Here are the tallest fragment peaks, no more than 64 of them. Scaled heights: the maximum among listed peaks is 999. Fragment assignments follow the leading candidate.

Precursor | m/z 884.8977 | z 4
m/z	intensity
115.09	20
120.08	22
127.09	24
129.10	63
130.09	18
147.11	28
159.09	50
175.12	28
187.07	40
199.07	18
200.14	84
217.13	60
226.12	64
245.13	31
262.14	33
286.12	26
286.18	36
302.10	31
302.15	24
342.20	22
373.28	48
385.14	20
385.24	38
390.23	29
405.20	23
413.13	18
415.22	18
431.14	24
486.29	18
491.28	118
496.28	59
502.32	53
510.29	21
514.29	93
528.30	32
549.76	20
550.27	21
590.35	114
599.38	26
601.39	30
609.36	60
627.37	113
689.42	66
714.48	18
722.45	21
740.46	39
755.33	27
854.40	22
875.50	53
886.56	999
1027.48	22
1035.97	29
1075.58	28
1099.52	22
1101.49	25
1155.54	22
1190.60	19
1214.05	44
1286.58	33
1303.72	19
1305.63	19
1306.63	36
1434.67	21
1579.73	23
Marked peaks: 491.28 is y4; 590.35 is y5; 689.42 is y6; 129.10 is y1-H2O; 875.50 is y7; 159.09 is Imm-W; 262.14 is y2; 1286.58 is b12; 302.10 is int. EDG; 390.23 is y3; 1075.58 is y9; 147.11 is y1; 286.12 is b3; 302.15 is int. GPF; 431.14 is int. EDGE; 120.08 is Imm-F; 1434.67 is y12; 1305.63 is y11; 1190.60 is y10; 130.09 is y1-NH3
Hits:
* MGPFVERGPDEAIEDGEEGSEDDAEWVVTKDK (confidence 0.90)
Elemental formula: C150H226N38O59S
Monoisotopic mass: 3535.5573 Da
Mass error: +1.2 ppm
Cleavages seen: 13 of 31
Organism: Mus musculus
Order not shown by the fragments: M1-P3, F4-A12, I13-S20, A24-E25

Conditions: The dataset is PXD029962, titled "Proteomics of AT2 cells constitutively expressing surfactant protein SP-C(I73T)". Sampled organism(s): Mus musculus. Recorded for this sample: strain: C57BL/6J; material: isolated lung alveolar type 2 cells; genotype: wild type (WT/CreERT). Proteins were digested with trypsin. Fragmentation: HCD; instrument: Q Exactive HF.